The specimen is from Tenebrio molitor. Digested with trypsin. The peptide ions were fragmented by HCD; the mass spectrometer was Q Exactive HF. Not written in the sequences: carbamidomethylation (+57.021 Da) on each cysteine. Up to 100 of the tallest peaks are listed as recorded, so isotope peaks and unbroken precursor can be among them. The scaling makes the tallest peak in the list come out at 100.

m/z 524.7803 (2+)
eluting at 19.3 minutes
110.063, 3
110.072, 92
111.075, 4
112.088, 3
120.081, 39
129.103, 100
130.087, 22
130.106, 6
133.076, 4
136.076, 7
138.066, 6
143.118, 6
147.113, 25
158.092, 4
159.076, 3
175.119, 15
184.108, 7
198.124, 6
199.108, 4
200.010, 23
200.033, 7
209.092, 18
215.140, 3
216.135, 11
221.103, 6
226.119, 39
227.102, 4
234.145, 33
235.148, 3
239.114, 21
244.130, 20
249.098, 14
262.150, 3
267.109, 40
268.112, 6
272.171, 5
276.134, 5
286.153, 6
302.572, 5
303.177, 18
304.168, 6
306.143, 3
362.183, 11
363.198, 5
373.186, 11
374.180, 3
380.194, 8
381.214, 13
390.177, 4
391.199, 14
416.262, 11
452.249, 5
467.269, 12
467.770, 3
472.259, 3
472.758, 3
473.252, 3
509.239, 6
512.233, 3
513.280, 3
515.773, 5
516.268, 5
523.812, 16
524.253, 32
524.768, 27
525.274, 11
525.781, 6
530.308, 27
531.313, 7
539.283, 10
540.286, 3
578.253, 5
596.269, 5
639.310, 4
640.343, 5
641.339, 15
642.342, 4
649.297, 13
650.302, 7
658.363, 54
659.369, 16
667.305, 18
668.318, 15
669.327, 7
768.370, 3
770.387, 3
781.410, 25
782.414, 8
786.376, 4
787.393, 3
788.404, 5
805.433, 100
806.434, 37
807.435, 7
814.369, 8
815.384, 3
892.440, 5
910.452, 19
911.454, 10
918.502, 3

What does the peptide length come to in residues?
Residues: 9.

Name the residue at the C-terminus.
Residue: arginine (R).

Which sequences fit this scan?
DKFQNIGAR
Estimated confidence: 99%

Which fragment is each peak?
175.119 -> y1 +R; 303.177 -> y3 +GA; 416.262 -> y4 +I; 530.308 -> y5 +N; 658.363 -> y6 +Q; 805.433 -> y7 +F; 467.269 -> y8^2 +K; 244.130 -> b2 +DK; 391.199 -> b3 +F; 158.092 -> y1-17; 286.153 -> y3-17; 513.280 -> y5-17; 641.339 -> y6-17; 788.404 -> y7-17; 226.119 -> b2-18; 227.102 -> b2-17; 373.186 -> b3-18; 786.376 -> b7-17; 216.135 -> a2; 515.773 -> prec-18^2; 516.268 -> prec-17^2; 390.177 -> int FQN; 112.088 -> Imm-R-17; 120.081 -> Imm-F; 467.770 -> y8^2 isotope; 531.313 -> y5 isotope; 642.342 -> y6-17 isotope; 659.369 -> y6 isotope; 806.434 -> y7 isotope; 807.435 -> y7 2nd isotope

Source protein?
Heat shock protein 60 (GEV33_000343, A0A8J6HYM6), residues 88 to 96.